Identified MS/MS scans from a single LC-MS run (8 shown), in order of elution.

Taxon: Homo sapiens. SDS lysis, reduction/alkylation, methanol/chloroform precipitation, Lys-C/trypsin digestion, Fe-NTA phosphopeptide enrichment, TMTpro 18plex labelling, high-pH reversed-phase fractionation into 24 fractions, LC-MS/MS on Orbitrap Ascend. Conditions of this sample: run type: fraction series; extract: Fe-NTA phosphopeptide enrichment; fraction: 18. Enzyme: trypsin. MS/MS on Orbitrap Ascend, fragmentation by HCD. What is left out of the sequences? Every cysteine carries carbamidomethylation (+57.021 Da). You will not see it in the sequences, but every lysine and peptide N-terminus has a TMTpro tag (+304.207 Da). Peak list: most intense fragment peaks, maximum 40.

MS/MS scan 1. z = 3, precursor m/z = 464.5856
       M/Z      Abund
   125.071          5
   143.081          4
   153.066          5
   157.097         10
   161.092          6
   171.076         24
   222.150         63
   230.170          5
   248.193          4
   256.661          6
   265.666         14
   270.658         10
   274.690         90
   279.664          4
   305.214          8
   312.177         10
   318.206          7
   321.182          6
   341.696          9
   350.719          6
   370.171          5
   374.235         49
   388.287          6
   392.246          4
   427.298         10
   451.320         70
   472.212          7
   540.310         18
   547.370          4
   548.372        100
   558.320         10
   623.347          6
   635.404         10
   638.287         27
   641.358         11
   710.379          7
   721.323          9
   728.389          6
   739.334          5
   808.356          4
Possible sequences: {"S[Phospho]PSTSPK": "99%"}
Mods: phosphorylation on S1 | Matched intensity: 50% | Protein: Transmembrane protein 209 (TMEM209, Q96SK2) | Protein positions: 147-153 | Observed mass: 1390.735 Da | Order taken from the database: P2-T4
Explained peaks:
548.372	y2
274.690	y2^2
451.320	y1
638.287	b3-18
635.404	y3
558.320	b3-98
305.214	whole tag
318.206	y3^2
472.212	b1
739.334	b4-18

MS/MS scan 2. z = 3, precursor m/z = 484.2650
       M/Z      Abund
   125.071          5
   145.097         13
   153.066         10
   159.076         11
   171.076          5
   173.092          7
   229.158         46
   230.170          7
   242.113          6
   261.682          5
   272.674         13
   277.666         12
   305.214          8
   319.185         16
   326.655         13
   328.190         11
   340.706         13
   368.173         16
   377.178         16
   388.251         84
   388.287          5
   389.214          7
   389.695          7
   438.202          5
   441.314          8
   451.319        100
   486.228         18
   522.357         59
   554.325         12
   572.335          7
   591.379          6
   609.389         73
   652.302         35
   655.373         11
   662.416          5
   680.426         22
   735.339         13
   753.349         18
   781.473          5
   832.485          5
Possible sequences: {"T[Phospho]PSTASAK": "99%"}
Mods: phosphorylation on T1 | Matched intensity: 53% | Protein: Pecanex-like protein 3 (PCNX3, Q9H6A9) | Protein positions: 491-498 | Observed mass: 1449.773 Da | Order taken from the database: P2-S3
Explained peaks:
451.319	y1
609.389	y3
522.357	y2
652.302	b3-18
680.426	y4
753.349	b4-18
486.228	b1
145.097	TA-28 internal
159.076	AS internal
305.214	whole tag
173.092	TA internal
572.335	b3-98
591.379	y3-18
662.416	y4-18
781.473	y5
261.682	y2^2

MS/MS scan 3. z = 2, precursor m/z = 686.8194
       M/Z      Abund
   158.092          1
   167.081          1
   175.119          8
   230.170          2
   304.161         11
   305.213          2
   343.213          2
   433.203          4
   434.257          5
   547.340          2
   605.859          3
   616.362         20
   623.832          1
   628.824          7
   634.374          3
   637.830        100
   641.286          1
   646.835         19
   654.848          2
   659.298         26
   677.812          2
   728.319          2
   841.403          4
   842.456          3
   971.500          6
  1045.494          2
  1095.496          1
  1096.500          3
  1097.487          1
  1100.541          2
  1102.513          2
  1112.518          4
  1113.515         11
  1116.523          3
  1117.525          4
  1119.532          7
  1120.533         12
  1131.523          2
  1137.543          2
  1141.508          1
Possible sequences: {"ELS[Phospho]PEEER": "99%"}
Mods: phosphorylation on S3 | Matched intensity: 68% | Protein: Glycogenin-2 (GYG2, O15488) | Protein positions: 466-473 | Observed mass: 1371.624 Da | Order taken from the database: P4-E5
Explained peaks:
637.830	parent-98^2
659.298	y5
616.362	b3-98
304.161	y2
175.119	y1
971.500	b6-98
434.257	b1
841.403	y7-98
433.203	y3
842.456	b5-98
1100.541	b7-98
547.340	b2
728.319	y6-98
677.812	parent-18^2
305.213	whole tag
158.092	y1-17
641.286	y5-18

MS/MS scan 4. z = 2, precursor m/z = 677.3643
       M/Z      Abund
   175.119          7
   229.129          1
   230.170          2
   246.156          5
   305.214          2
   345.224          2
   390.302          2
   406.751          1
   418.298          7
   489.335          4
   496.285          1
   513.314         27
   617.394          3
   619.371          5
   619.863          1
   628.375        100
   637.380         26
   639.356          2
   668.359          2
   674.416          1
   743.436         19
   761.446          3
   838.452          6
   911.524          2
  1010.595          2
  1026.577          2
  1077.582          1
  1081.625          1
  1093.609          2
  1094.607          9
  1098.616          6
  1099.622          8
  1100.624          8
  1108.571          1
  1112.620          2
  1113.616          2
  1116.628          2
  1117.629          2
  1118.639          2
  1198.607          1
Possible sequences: {"LAQGS[Phospho]PAVAR": "99%"}
Mods: phosphorylation on S5 | Matched intensity: 70% | Protein: SH3 and PX domain-containing protein 2A (SH3PXD2A, Q5TCZ1) | Protein positions: 402-411 | Observed mass: 1352.714 Da | Order taken from the database: P6-A7
Explained peaks:
628.375	parent-98^2
513.314	y5
743.436	b5-98
175.119	y1
418.298	b1
838.452	y9-98
246.156	y2
489.335	b2
617.394	b3
305.214	whole tag
345.224	y3
390.302	a1
911.524	b7-98
1010.595	b8-98
668.359	parent-18^2
639.356	y7-98
674.416	b4
1081.625	b9-98
496.285	y5-17
1108.571	b8
229.129	y2-17

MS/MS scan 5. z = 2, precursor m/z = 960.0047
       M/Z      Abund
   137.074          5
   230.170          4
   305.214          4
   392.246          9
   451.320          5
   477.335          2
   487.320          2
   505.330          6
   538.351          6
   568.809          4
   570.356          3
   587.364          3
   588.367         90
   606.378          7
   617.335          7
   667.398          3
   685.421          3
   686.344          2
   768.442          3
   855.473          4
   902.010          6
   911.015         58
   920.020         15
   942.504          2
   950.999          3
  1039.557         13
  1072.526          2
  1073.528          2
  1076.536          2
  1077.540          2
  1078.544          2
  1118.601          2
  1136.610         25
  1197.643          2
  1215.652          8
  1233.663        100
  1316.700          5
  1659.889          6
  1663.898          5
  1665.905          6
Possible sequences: {"SLT[Phospho]PPPSSTESK": "99%"}
Mods: phosphorylation on T3 | Matched intensity: 84% | Protein: Transcription factor 20 (TCF20, Q9UGU0) | Protein positions: 1669-1680 | Observed mass: 1917.995 Da | Order taken from the database: none
Explained peaks:
1233.663	y9
588.367	b3-98
911.015	parent-98^2
1136.610	y8
1039.557	y7
392.246	b1
1215.652	y9-18
617.335	y9^2
505.330	b2
538.351	y2
1316.700	y10-98
451.320	y1
855.473	y5
305.214	whole tag
568.809	y8^2
667.398	y3
950.999	parent-18^2
768.442	y4
685.421	b4-98
1118.601	y8-18
477.335	a2
686.344	b3
942.504	y6
487.320	b2-18

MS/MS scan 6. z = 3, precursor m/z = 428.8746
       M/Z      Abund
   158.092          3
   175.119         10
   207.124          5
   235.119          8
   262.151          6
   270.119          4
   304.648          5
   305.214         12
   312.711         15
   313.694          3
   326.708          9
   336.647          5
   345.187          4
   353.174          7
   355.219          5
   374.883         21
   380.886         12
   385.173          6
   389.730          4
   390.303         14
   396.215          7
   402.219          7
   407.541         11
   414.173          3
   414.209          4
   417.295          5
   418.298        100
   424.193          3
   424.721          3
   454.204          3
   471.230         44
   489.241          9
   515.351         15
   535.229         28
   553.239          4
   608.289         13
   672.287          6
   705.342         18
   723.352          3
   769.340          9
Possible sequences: {"LPHGS[Phospho]M[Oxidation]SR": "95%"}
Mods: phosphorylation on S5 and oxidation on M6 | Matched intensity: 59% | Protein: Frizzled-3 (FZD3, Q9NPG1) | Protein positions: 609-616 | Observed mass: 1283.602 Da | Order taken from the database: S5-M6
Explained peaks:
418.298	b1
535.229	y5-98
515.351	b2
390.303	a1
305.214	whole tag
407.541	parent-64^3
175.119	y1
326.708	b3^2
769.340	y7-98
235.119	PH internal
396.215	parent-98^3
672.287	y6-98
262.151	y2
385.173	y7-98^2
336.647	y6-98^2
207.124	PH-28 internal
355.219	b4^2
345.187	y3-64
389.730	b5-98^2
158.092	y1-17

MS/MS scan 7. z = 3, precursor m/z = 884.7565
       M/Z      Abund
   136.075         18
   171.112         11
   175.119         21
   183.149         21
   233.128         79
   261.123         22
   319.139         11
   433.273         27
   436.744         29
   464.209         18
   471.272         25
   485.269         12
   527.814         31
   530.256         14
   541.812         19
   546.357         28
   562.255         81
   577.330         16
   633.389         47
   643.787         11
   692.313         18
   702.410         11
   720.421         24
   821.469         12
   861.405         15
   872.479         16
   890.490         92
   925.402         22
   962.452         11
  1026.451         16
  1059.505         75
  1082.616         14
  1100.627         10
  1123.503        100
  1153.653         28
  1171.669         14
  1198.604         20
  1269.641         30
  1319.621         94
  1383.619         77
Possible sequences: {"QLSSTS[Phospho]PLAPYPTSQM[Oxidation]VSSDR": "98%"}
Mods: phosphorylation on S6 and oxidation on M16 | Matched intensity: 81% | Protein: CREB-regulated transcription coactivator 3 (CRTC3, Q6UUV7) | Protein positions: 408-428 | Observed mass: 2651.248 Da | Order taken from the database: S6-L8, S14-V17, S18-D20
Explained peaks:
1123.503	y10
1319.621	y12-64
890.490	b6-98
562.255	y10^2
233.128	PY-28 internal
1383.619	y12
1059.505	y10-64
633.389	b3
1269.641	b9
546.357	b2
433.273	b1
720.421	b4
925.402	y8
261.123	PY internal
175.119	y1
1198.604	b8
692.313	y12^2
464.209	y4
136.075	immonium Y
1026.451	y9
861.405	y8-64
530.256	y10-64^2
1171.669	b9-98
821.469	b5
643.787	y11^2
962.452	y9-64
702.410	b4-18
1100.627	b8-98

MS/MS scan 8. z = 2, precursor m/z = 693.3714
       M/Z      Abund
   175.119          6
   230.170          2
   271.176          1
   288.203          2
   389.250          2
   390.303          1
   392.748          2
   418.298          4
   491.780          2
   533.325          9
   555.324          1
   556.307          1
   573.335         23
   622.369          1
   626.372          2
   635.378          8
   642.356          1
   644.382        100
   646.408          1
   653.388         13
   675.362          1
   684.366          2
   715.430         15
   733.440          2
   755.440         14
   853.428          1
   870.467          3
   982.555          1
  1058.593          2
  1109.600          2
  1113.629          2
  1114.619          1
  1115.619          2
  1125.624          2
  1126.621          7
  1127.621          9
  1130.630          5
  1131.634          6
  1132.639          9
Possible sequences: {"IDIS[Phospho]PSTLR": "98%"}
Mods: phosphorylation on S4 | Matched intensity: 70% | Protein: Bcl-2-associated transcription factor 1 (BCLAF1, Q9NYF8) | Protein positions: 655-663 | Observed mass: 1384.728 Da | Order taken from the database: P5-S6
Explained peaks:
644.382	parent-98^2
573.335	y5
715.430	b4-98
755.440	y7-98
533.325	b2
175.119	y1
418.298	b1
870.467	y8-98
684.366	parent-18^2
288.203	y2
389.250	y3
390.303	a1
646.408	b3
555.324	y5-18
556.307	y5-17
642.356	y6-98
271.176	y2-17